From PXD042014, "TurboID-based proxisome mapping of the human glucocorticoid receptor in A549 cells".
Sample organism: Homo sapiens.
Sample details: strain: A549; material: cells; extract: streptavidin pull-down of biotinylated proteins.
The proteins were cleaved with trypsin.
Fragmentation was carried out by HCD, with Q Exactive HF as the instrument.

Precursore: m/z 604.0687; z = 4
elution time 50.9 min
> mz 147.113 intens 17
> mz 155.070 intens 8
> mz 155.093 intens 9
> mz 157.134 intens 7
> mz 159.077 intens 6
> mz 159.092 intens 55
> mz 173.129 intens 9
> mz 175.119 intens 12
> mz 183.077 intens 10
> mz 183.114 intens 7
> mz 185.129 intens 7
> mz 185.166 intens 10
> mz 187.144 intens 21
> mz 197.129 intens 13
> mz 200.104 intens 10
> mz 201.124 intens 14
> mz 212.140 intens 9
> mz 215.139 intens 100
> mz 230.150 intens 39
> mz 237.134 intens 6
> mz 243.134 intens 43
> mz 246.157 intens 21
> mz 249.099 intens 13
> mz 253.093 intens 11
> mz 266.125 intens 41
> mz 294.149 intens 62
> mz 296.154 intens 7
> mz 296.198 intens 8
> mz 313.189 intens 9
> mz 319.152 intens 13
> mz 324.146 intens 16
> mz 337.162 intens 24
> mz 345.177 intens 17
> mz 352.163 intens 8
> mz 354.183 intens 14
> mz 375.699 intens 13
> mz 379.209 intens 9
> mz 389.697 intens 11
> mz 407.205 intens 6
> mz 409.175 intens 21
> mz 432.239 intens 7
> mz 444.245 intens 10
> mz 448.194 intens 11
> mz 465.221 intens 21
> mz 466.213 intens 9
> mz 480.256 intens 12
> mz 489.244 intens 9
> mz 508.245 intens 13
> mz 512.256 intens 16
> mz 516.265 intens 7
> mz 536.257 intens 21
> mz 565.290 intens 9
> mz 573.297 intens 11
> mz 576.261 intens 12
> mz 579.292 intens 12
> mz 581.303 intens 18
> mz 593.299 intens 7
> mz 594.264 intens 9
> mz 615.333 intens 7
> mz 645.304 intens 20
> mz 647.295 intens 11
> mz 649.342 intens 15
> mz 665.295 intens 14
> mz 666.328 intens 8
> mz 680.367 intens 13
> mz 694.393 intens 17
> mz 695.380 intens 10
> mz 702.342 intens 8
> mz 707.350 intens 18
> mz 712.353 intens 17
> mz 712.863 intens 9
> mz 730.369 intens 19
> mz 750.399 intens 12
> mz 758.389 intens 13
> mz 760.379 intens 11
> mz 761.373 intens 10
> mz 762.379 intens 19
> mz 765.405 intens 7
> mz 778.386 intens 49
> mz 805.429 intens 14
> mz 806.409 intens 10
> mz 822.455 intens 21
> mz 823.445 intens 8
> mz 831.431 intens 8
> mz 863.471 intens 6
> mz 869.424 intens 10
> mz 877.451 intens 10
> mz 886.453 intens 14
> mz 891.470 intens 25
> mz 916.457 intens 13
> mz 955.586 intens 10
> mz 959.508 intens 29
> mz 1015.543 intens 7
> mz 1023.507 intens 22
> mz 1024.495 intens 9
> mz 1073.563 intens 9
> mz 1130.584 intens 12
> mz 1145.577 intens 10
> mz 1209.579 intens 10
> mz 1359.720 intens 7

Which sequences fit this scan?
LEAQHQALVTLWHQLHVDM[Oxidation]K (prob. 99%)

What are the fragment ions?
147.11 y1, 294.15 y2, 409.18 y3, 508.25 y4, 645.30 y5, 758.39 y6, 886.45 y7, 296.15 y7+++, 1023.51 y8, 512.26 y8++, 1209.58 y9, 243.13 b2, 579.29 b5, 707.35 b6, 778.39 b7, 389.70 b7++, 891.47 b8, 230.15 y2-CH4SO, 444.25 y4-CH4SO, 581.30 y5-CH4SO, 694.39 y6-CH4SO, 869.42 y7-NH3, 959.51 y8-CH4SO, 480.26 y8-CH4SO++, 1359.72 y11-CH4SO, 345.18 b6-H2O++, 760.38 b7-H2O, 215.14 a2, 863.47 a8, 313.19 QAL internal, 337.16 AQH internal, 352.16 HVD internal, 379.21 HQL internal, 465.22 AQHQ internal, 516.27 HQLH internal, 565.29 LWHQ internal, 159.09 immonium W

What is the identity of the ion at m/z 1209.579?
Peak at m/z 1209.579, assigned y9: the last 9 residues (WHQLHVDMK), charge 1+.